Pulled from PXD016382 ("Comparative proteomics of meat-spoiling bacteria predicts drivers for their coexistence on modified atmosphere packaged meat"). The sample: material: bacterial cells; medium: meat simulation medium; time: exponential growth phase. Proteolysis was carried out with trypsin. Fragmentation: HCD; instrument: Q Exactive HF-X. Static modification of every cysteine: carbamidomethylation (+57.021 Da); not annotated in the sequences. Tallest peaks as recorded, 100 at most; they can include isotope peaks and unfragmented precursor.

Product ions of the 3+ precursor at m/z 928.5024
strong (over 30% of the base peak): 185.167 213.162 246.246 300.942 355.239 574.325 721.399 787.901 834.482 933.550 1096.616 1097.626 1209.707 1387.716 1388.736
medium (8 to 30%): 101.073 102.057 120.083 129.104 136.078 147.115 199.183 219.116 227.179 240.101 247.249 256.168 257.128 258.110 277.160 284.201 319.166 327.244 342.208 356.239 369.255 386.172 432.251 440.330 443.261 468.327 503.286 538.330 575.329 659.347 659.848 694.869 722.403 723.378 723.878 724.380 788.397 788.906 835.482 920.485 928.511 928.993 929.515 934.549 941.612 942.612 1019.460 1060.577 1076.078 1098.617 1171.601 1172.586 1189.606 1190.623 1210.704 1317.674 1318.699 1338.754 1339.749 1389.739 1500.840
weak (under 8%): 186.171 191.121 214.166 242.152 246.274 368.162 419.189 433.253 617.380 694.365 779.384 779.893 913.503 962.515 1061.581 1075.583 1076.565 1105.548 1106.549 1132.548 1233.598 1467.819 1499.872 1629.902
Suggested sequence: LVETLKNDFEQQEIYVLFAALGDK 99%
Chemical formula: C128H199N29O40
Calculated mass: 2782.4429 Da
Mass error: +15.2 ppm
Share of listed intensity explained: 63%
Protein: Dihydrofolate synthase/folylpolyglutamate synthase (RAK27_16295, A0AAW9K7N2)
Taxon: Carnobacterium maltaromaticum
Order taken from the database: L1-V2, L5-D8, G22-D23
Peak assignments: Imm-Q (101.073), Imm-E (102.057), Imm-F (120.083), y1-H2O (129.104), Imm-Y (136.078), y1 (147.115), a2 (185.167), a2 13C (186.171), FA-CO internal (191.121), b2 (213.162), b2 13C (214.166), FA internal (219.116), EQ-H2O internal (240.101), ALG internal (242.152), AAL internal (256.168), QQ internal (257.128), EQ internal (258.110), IY internal (277.160), y3 (319.166), b3 (342.208), EQQ-H2O internal (368.162), EQQ internal (386.172), y4 (432.251), y4 13C (433.253), b4 (443.261), y5 (503.286), b5-H2O (538.330), y6 (574.325), y6 13C (575.329), b11++ (659.347), b11++ 13C (659.848), y7 (721.399), y7 13C (722.403), b12++ (723.378), b12++ 13C (723.878), b12++ 13C2 (724.380), b13-NH3++ (779.384), b13-NH3++ 13C (779.893), b13++ (787.901), b13++ 13C (788.397), b13++ 13C2 (788.906), y8 (834.482), y8 13C (835.482), b8 (913.503), y9 (933.550), y9 13C (934.549), b9 (1060.577), b9 13C (1061.581), y10 (1096.616), y10 13C (1097.626), y19-H2O++ (1105.548), b10-H2O (1171.601), b10-NH3 (1172.586), b10 (1189.606), y11 (1209.707), y11 13C (1210.704), b11 (1317.674), y12 (1338.754), y12 13C (1339.749)